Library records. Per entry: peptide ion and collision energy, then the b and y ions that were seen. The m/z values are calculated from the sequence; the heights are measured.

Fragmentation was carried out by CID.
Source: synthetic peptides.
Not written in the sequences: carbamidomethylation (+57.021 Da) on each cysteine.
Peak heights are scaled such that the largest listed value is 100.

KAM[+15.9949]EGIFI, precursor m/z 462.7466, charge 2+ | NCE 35
132.102 3 y1 / 200.139 1 b2 / 238.612 1 b4^2 / 267.123 1 b5^2 / 279.170 72 y2 / 323.665 1 b6^2 / 347.175 3 b3 / 392.254 1 y3
397.199 20 b7^2 / 449.276 2 y4 / 476.217 2 b4 / 533.239 1 b5 / 578.318 4 y5 / 646.323 100 b6 / 725.354 1 y6 / 793.391 78 b7
796.391 1 y7

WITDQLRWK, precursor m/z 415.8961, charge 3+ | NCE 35
147.113 1 y1 / 167.100 1 y2^2 / 245.150 3 y3^2 / 300.171 7 b2 / 301.692 9 y4^2 / 333.192 1 y2 / 365.722 16 y5^2 / 401.218 40 b3
423.235 7 y6^2 / 457.248 1 b7^2 / 473.759 100 y7^2 / 489.293 1 y3 / 516.245 2 b4 / 530.301 32 y8^2 / 550.288 3 b8^2 / 602.377 1 y4
644.304 1 b5 / 730.436 1 y5 / 757.388 1 b6 / 845.463 1 y6 / 913.489 1 b7 / 946.510 1 y7

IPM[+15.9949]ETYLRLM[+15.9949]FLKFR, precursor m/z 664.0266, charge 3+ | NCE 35
211.144 4 b2 / 282.187 1 y4^2 / 322.187 2 y2 / 358.180 7 b3 / 429.239 2 y6^2 / 450.282 3 y3 / 485.781 4 y7^2 / 487.222 7 b4
510.763 6 b8^2 / 563.366 15 y4 / 563.831 15 y8^2 / 567.305 7 b9^2 / 588.270 16 b5 / 620.373 77 y9^2 / 640.823 10 b10^2 / 701.905 26 y10^2
710.435 5 y5 / 714.357 5 b11^2 / 751.333 3 b6 / 752.429 35 y11^2 / 816.950 89 y12^2 / 857.470 4 y6 / 864.417 3 b7 / 890.468 100 y13^2
908.480 8 b14^2 / 938.994 37 y14^2 / 970.554 4 y7 / 1020.518 1 b8 / 1126.655 1 y8 / 1133.602 1 b9 / 1239.740 1 y9 / 1503.850 1 y11
1540.790 1 b12

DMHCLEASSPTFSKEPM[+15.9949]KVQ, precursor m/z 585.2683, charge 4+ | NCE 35
192.570 1 b3^2 / 246.145 1 y2 / 247.075 1 b2 / 261.141 1 y4^2 / 272.586 1 b4^2 / 292.493 1 y7^3 / 309.668 1 y5^2 / 321.504 1 y8^3
329.128 1 b5^2 / 370.527 1 y9^3 / 374.189 1 y6^2 / 374.240 1 y3 / 384.134 1 b3 / 393.649 5 b6^2 / 404.209 1 y10^3 / 429.168 7 b7^2
436.560 62 y11^3 / 438.236 2 y7^2 / 465.571 12 y12^3 / 472.684 7 b8^2 / 481.752 4 y8^2 / 494.582 4 y13^3 / 516.200 20 b9^2 / 518.261 4 y14^3
521.275 2 y4 / 531.234 2 b14^3 / 544.164 3 b4 / 555.287 11 y9^2 / 561.275 3 y15^3 / 564.726 5 b10^2 / 605.810 8 y10^2 / 615.250 3 b11^2
618.328 2 y5 / 652.313 2 y17^3 / 654.337 100 y11^2 / 655.611 29 b17^3 / 657.248 3 b5 / 688.784 4 b12^2 / 697.853 12 y12^2 / 697.999 12 y18^3
698.309 12 b18^3 / 731.332 10 b19^3 / 732.300 11 b13^2 / 741.369 10 y13^2 / 741.680 10 y19^3 / 747.371 2 y6 / 776.887 8 y14^2 / 786.291 4 b6
796.348 4 b14^2 / 841.409 1 y15^2 / 857.328 4 b7 / 860.869 1 b15^2 / 875.466 1 y7 / 909.395 1 b16^2 / 944.360 4 b8 / 962.498 1 y8
982.913 1 b17^2 / 1031.392 7 b9 / 1046.495 1 y18^2 / 1128.445 1 b10 / 1481.730 1 y13

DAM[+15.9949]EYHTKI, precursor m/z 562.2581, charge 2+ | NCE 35
187.071 8 b2 / 260.197 25 y2 / 331.187 1 y5^2 / 334.107 24 b3 / 361.245 35 y3 / 382.139 1 b6^2 / 395.708 1 y6^2 / 463.149 24 b4
469.226 64 y7^2 / 496.711 100 b8^2 / 498.303 36 y4 / 504.745 65 y8^2 / 626.213 18 b5 / 661.367 35 y5 / 763.272 48 b6 / 790.409 38 y6
864.319 31 b7 / 937.445 12 y7 / 992.414 13 b8 / 1008.482 1 y8

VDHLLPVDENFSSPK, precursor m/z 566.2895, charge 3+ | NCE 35
166.102 1 y3^2 / 215.103 3 b2 / 233.126 6 b4^2 / 244.166 40 y2 / 283.153 17 y5^2 / 289.668 2 b5^2 / 331.198 71 y3 / 338.195 49 b6^2
340.174 4 y6^2 / 387.729 100 b7^2 / 404.695 8 y7^2 / 418.230 76 y4 / 445.243 48 b8^2 / 462.209 46 y8^2 / 509.764 75 b9^2 / 511.743 3 y9^2
560.269 70 y10^2 / 578.330 89 b5 / 616.812 16 y11^2 / 640.320 92 b11^2 / 673.354 3 y12^2 / 675.382 29 b6 / 679.341 70 y6 / 683.836 58 b12^2
727.352 34 b13^2 / 774.451 54 b7 / 799.396 4 y14^2 / 808.384 29 y7 / 889.478 22 b8 / 923.411 78 y8 / 1018.520 12 b9 / 1022.479 4 y9
1119.532 1 y10 / 1132.563 3 b10

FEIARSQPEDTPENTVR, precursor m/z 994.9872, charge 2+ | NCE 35
375.235 1 y3 / 390.202 1 b3 / 465.246 1 b8^2 / 466.228 1 y8^2 / 489.278 7 y4 / 579.275 1 y10^2 / 587.280 1 b10^2 / 617.341 3 b5
618.321 1 y5 / 643.305 1 y11^2 / 686.331 2 b12^2 / 704.373 2 b6 / 715.373 7 y6 / 764.871 1 y13^2 / 800.390 3 y14^2 / 816.421 86 y7
832.431 9 b7 / 856.932 20 y15^2 / 907.931 1 b16^2 / 921.453 1 y16^2 / 929.484 2 b8 / 931.448 12 y8 / 1058.526 7 b9 / 1060.491 1 y9
1157.543 14 y10 / 1173.553 100 b10 / 1274.601 6 b11 / 1285.602 1 y11 / 1372.634 6 y12 / 1500.697 9 b13 / 1599.772 1 y14 / 1614.740 1 b14
1715.787 1 b15 / 1814.856 3 b16

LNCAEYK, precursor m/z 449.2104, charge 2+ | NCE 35
147.113 9 y1 / 228.134 30 b2 / 310.176 35 y2 / 335.647 17 y5^2 / 388.165 12 b3 / 392.668 8 y6^2 / 459.202 4 b4 / 510.256 18 y4
588.245 15 b5 / 670.286 100 y5 / 751.308 5 b6 / 784.329 22 y6

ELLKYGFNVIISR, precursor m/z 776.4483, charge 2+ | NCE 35
243.134 5 b2 / 262.151 3 y2 / 351.219 1 y6^2 / 356.218 4 b3 / 375.235 6 y3 / 426.237 1 b7^2 / 453.264 1 y8^2 / 483.258 1 b8^2
484.313 5 b4 / 488.319 9 y4 / 532.792 1 b9^2 / 587.388 4 y5 / 589.334 1 b10^2 / 598.843 41 y10^2 / 647.376 15 b5 / 655.385 22 y11^2
689.392 2 b12^2 / 701.430 11 y6 / 704.398 6 b6 / 711.927 12 y12^2 / 848.499 11 y7 / 851.466 2 b7 / 905.520 76 y8 / 965.509 1 b8
1064.578 3 b9 / 1068.584 100 y9 / 1177.662 4 b10 / 1196.679 11 y10 / 1290.746 3 b11 / 1309.763 2 y11 / 1377.778 1 b12 / 1422.847 1 y12

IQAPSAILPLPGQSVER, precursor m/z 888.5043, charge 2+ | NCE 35
304.162 1 y2 / 313.187 2 b3 / 403.230 1 y3 / 410.240 1 b4 / 443.243 1 y8^2 / 490.262 2 y4 / 491.769 1 y9^2 / 497.272 1 b5
548.311 1 y10^2 / 568.309 4 b6 / 604.854 1 y11^2 / 618.321 1 y5 / 640.372 1 y12^2 / 675.342 1 y6 / 681.393 17 b7 / 732.414 18 y14^2
767.933 15 y15^2 / 772.395 40 y7 / 794.477 35 b8 / 831.962 1 y16^2 / 891.530 1 b9 / 982.532 100 y9 / 1004.614 21 b10 / 1095.616 38 y10
1101.667 1 b11 / 1158.688 1 b12 / 1208.700 10 y11 / 1279.737 2 y12 / 1286.747 2 b13 / 1366.769 1 y13 / 1373.779 1 b14 / 1463.822 7 y14
1472.847 1 b15 / 1534.859 3 y15 / 1601.890 1 b16 / 1662.917 1 y16

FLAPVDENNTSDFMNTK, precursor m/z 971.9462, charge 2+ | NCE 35
332.197 1 b3 / 362.203 2 y3 / 429.250 1 b4 / 472.213 1 y8^2 / 493.244 3 y4 / 528.318 1 b5 / 529.235 2 y9^2 / 586.256 1 y10^2
640.312 6 y5 / 643.345 2 b6 / 708.291 1 y12^2 / 755.339 3 y6 / 772.388 2 b7 / 806.351 100 y14^2 / 841.870 47 y15^2 / 842.371 47 y7
886.430 3 b8 / 898.412 1 y16^2 / 943.419 7 y8 / 1000.473 1 b9 / 1057.462 4 y9 / 1101.521 1 b10 / 1171.505 6 y10 / 1188.553 1 b11
1300.547 5 y11 / 1303.580 3 b12 / 1415.574 8 y12 / 1450.649 1 b13 / 1514.643 1 y13 / 1581.689 1 b14 / 1611.696 7 y14 / 1695.732 1 b15
1795.817 1 y16 / 1796.780 1 b16